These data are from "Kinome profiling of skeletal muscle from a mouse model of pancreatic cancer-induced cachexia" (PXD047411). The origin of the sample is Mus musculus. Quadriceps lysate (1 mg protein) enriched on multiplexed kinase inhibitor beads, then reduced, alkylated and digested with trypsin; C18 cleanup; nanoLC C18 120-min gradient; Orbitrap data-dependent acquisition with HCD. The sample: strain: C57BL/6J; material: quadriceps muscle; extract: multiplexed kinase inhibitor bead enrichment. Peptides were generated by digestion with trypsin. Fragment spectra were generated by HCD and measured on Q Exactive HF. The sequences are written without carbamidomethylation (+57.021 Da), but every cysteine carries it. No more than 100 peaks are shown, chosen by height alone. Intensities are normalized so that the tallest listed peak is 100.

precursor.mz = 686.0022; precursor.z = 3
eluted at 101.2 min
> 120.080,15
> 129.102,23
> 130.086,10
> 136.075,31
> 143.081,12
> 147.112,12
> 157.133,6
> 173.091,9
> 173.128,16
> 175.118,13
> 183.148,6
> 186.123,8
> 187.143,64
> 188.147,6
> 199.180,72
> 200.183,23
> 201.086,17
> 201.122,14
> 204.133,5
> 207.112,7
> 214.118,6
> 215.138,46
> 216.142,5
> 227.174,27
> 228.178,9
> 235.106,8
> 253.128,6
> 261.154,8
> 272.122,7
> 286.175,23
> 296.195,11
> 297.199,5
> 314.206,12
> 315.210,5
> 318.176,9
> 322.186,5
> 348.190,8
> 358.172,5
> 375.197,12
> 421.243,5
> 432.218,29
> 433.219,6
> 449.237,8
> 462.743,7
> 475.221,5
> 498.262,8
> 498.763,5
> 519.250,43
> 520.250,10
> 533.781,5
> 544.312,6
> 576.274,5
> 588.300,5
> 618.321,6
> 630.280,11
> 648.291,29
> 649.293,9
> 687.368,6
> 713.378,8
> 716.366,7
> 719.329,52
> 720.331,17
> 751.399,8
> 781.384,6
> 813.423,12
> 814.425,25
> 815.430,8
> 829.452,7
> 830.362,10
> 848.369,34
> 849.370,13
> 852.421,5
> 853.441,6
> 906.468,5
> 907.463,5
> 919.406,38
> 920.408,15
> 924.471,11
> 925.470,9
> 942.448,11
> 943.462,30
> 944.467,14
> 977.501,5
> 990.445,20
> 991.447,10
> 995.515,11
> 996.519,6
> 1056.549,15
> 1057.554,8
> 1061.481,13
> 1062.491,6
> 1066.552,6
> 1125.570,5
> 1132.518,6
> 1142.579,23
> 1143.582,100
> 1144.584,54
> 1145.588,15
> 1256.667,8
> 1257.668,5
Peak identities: 147.11 = y1, 204.13 = y2, 261.15 = y3, 318.18 = y4, 375.20 = y5, 432.22 = y6, 519.25 = y7, 648.29 = y8, 719.33 = y9, 848.37 = y10, 919.41 = y11, 990.45 = y12, 1061.48 = y13, 1132.52 = y14, 215.14 = b2, 286.18 = b3, 449.24 = b4, 853.44 = b8, 924.47 = b9, 995.52 = b10, 1066.55 = b11, 129.10 = y1-18, 130.09 = y1-17, 186.12 = y2-18, 358.17 = y5-17, 630.28 = y8-18, 830.36 = y10-18, 544.31 = b5-18, 906.47 = b9-18, 977.50 = b10-18, 187.14 = a2, 421.24 = a4, 143.08 = int(AA), 173.09 = int(AE-28), 201.09 = int(AE), 207.11 = int(AY-28), 214.12 = int(AAA), 235.11 = int(AY), 272.12 = int(AAE), 348.19 = int(LAY), 120.08 = imm. F, 136.08 = imm. Y, 188.15 = a2 iso1, 216.14 = b2 iso1, 433.22 = y6 iso1, 520.25 = y7 iso1, 649.29 = y8 iso1, 720.33 = y9 iso1, 849.37 = y10 iso1, 920.41 = y11 iso1, 925.47 = b9 iso1, 991.45 = y12 iso1, 996.52 = b10 iso1, 1062.49 = y13 iso1
ID: TLAYLFSGAAAAAEAESGGGGGK (prob. 0.99)
Elemental formula: C89H138N24O32 | Theoretical neutral mass: 2054.9909 Da | Error: -3.0 ppm | Bonds covered: 18 of 22 | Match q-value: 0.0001 | Protein: Myosin-1 (Myh1, Q5SX40) | Protein's organism: Mus musculus | Neutral mass: 2054.985 Da | Residues whose order the peaks leave open: T1-L2, L5-G8